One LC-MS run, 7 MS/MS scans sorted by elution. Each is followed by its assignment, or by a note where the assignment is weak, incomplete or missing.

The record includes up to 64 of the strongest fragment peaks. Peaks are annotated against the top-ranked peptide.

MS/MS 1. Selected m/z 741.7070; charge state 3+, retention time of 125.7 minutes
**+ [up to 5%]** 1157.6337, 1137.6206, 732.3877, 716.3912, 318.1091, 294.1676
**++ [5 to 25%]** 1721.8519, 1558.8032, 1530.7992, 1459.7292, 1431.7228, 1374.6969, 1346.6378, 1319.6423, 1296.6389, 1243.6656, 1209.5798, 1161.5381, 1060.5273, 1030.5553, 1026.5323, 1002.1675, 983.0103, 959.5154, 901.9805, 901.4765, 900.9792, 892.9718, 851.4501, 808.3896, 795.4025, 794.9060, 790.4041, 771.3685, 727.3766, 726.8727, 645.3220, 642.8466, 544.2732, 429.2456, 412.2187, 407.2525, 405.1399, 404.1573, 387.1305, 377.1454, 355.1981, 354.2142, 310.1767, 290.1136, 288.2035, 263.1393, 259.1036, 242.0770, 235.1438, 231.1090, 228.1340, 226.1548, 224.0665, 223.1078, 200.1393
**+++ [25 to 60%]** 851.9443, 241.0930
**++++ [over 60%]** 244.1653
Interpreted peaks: 244.1653: y2 +PK; 429.2456: y4 +GQ; 544.2732: y5 +N[+0.9840]; 645.3220: y6 +T; 808.3896: y7 +Y; 1296.6389: y11; 726.8727: y12++ +R; 795.4025: y13++ +H; 851.9443: y14++ +L; 901.4765: y15++ +V; 983.0103: y16++ +Y; 1026.5323: y17++ +S; 259.1036: b3 +NGS; 1137.6206: b10; 642.8466: b11++ +F; 226.1548: y2-H2O; 354.2142: y3-H2O; 355.1981: y3-NH3; 412.2187: y4-NH3; 892.9718: y15-NH3++; 241.0930: b3-H2O; 242.0770: b3-NH3; 404.1573: b4-H2O; 405.1399: b4-NH3; 231.1090: a3; 235.1438: internal YV-CO; 263.1393: internal YV; 294.1676: internal HR; 407.2525: internal LHR; 727.3766: y12++ M+1; 901.9805: y15++ M+1
Suggested sequence: NGSYVLHRPLFMYTN[+0.9840]GQPK (confidence 0.99)

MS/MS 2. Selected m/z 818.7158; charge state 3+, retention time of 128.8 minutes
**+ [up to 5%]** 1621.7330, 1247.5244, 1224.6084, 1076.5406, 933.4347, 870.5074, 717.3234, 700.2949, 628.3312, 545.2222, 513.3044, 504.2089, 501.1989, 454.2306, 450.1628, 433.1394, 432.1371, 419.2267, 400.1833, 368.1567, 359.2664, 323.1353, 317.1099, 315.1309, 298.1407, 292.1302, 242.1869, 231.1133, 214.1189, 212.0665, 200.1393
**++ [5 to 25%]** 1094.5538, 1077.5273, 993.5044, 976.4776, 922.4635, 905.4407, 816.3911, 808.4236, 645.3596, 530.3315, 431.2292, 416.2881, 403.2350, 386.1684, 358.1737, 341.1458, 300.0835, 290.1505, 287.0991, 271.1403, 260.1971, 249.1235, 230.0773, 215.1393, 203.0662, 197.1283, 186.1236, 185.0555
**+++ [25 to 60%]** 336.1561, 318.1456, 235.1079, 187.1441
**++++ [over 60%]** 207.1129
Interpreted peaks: 260.1971: y2 +LK; 359.2664: y3 +V; 416.2881: y4 +G; 530.3315: y5 +N; 645.3596: y6 +D; 808.4236: y7 +Y; 922.4635: y8 +N; 993.5044: y9 +A; 1094.5538: y10 +T; 235.1079: b2 +SF; 336.1561: b3 +T; 717.3234: b7; 816.3911: b8 +V; 1247.5244: b12; 242.1869: y2-H2O; 513.3044: y5-NH3; 628.3312: y6-NH3; 905.4407: y8-NH3; 976.4776: y9-NH3; 1076.5406: y10-H2O; 1077.5273: y10-NH3; 1621.7330: y15-NH3; 318.1456: b3-H2O; 431.2292: b4-H2O; 700.2949: b7-NH3; 207.1129: a2; 185.0555: internal DS-H2O; 186.1236: internal NV-CO; 187.1441: internal TI-CO; 197.1283: internal TI-H2O; 203.0662: internal DS; 212.0665: internal D[-18.0106]N; 214.1189: internal NV; 215.1393: internal TI; 230.0773: internal DN; 231.1133: internal FT-H2O; 249.1235: internal FT; 271.1403: internal NGV; 287.0991: internal DNG; 317.1099: internal SDN; 368.1567: internal GD[-18.0106]NV; 386.1684: internal DNGV; 432.1371: internal DSDN; 450.1628: internal YDNG
Suggested sequence: SFTIGD[-18.0106]NVDSDNITANYDNGVLK (confidence 0.80)

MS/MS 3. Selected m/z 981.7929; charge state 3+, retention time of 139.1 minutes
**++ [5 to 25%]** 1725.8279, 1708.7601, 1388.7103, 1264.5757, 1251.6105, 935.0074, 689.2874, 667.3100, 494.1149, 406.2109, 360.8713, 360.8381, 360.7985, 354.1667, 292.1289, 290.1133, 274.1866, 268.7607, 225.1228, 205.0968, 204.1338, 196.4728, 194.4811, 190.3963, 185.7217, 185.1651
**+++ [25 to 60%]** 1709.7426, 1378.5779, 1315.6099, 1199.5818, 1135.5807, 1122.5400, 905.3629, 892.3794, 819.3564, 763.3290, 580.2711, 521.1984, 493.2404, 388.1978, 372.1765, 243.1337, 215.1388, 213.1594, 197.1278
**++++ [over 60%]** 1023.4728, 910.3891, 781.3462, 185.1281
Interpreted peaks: 204.1338: y2 +GK; 406.2109: y3 +W[+15.9949]; 493.2404: y4 +S; 580.2711: y5 +S; 667.3100: y6 +S; 781.3462: y8 +GG; 910.3891: y9 +E; 1023.4728: y10 +L; 1122.5400: y11 +V; 185.1281: b2 +AL; 388.1978: y3-H2O; 763.3290: y8-H2O; 892.3794: y9-H2O; 185.1651: internal IV-CO; 205.0968: internal FG; 213.1594: internal IV; 215.1388: internal EI-CO; 225.1228: internal EI-H2O; 243.1337: internal EI; 290.1133: internal SW[+15.9949]; 292.1289: internal FGS
Suggested sequence: ALFGSNDVTTAHSDYEIVLEGGSSSW[+15.9949]GK (confidence 0.40)

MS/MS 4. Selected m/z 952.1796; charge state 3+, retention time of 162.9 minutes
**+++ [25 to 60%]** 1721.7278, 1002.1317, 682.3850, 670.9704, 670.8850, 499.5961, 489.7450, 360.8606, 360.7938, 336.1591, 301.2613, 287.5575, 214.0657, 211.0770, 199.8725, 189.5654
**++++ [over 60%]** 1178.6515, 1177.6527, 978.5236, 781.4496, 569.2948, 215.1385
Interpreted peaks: 569.2948: y5; 682.3850: y6 +I; 781.4496: y7 +V; 1177.6527: y11; 978.5236: b9; 215.1385: a2; 336.1591: internal SFT; 1178.6515: y11 M+1
Suggested sequence: EIDLAVHSLKDVPTGTPEGLVISSFTK picked at isotope +1 (confidence 0.60)

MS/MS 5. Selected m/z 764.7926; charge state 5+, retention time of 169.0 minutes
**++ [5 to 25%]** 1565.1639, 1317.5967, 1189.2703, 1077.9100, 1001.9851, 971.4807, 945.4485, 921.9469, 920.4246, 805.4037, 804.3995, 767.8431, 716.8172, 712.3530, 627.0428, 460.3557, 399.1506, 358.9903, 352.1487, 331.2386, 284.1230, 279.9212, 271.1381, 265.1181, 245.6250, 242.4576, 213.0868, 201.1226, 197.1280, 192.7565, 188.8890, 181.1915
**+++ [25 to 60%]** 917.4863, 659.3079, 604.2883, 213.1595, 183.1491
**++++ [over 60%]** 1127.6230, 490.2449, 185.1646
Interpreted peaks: 490.2449: y4; 245.6250: y4++; 604.2883: y5 +N; 804.3995: y7 +SI; 917.4863: y8 +I; 1127.6230: y10 +PI; 213.1595: b2 +VI; 921.9469: b16++; 971.4807: b17++ +V; 185.1646: a2; 197.1280: internal PV; 201.1226: internal IS; 213.0868: internal DP; 284.1230: internal PGE; 399.1506: internal DPGE; 805.4037: y7 M+1
Suggested sequence: VIDPGEDLHRDPWNTPVFQIM[+15.9949]SKPIISINPSMR picked at isotope +1 (confidence 0.85)

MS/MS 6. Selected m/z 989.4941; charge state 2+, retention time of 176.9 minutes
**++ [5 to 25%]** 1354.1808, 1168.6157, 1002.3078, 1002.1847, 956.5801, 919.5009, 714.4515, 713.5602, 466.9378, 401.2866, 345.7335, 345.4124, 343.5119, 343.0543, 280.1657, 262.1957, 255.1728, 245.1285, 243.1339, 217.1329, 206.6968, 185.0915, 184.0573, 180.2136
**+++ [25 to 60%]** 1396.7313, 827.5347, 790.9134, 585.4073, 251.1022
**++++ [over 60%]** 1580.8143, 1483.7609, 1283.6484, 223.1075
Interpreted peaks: 401.2866: y3 +LIR; 585.4073: y5 +AI; 714.4515: y6 +E; 827.5347: y7 +L; 956.5801: y8 +E; 1168.6157: y10 +D[-18.0106]D; 1283.6484: y11 +D; 1396.7313: y12 +I; 1483.7609: y13 +S; 1580.8143: y14 +P; 790.9134: y14++; 251.1022: b2 +SY; 223.1075: a2; 185.0915: internal PS; 217.1329: internal FP-CO; 243.1339: internal EL; 245.1285: internal FP
Suggested sequence: SYFPSIDD[-18.0106]DELEAILIR (confidence 0.45); or SYFPSIDDD[-18.0106]ELEAILIR (confidence 0.40)
The doubt is over which residue is modified.

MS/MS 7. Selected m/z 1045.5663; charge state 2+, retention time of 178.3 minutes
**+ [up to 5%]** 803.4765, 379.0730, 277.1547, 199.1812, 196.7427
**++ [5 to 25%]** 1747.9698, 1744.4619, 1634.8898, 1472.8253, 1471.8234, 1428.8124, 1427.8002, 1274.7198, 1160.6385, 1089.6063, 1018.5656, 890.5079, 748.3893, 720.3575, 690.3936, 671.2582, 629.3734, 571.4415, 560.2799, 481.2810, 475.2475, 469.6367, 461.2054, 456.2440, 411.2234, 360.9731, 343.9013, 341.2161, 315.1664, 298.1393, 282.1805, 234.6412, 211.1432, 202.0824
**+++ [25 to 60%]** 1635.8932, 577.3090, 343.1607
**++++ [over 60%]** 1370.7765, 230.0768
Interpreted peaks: 577.3090: y5; 690.3936: y6 +L; 803.4765: y7 +I; 890.5079: y8 +S; 1018.5656: y9 +Q; 1089.6063: y10 +A; 1160.6385: y11 +A; 1370.7765: y13 +PL; 1471.8234: y14 +T; 1634.8898: y15 +Y; 1747.9698: y16 +I; 230.0768: b2 +N[+0.9840]N; 343.1607: b3 +I; 456.2440: b4 +I; 720.3575: b6 +YT; 560.2799: y5-NH3; 202.0824: a2; 315.1664: a3; 211.1432: internal PL; 277.1547: internal IY; 282.1805: internal PLA; 341.2161: internal NII; 1472.8253: y14 M+1; 1635.8932: y15 M+1
Suggested sequence: N[+0.9840]NIIYTPLAAQSILPGFTR (confidence 0.55); or NN[+0.9840]IIYTPLAAQSILPGFTR (confidence 0.45)
The doubt is over which residue is modified.

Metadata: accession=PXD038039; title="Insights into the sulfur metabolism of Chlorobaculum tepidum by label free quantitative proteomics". Sampled organism(s): Chlorobaculum tepidum TLS. The sample: material: whole cell lysate; time: 40 hours post incubation. Enzymatic digestion was performed using trypsin. The fragments were produced by HCD.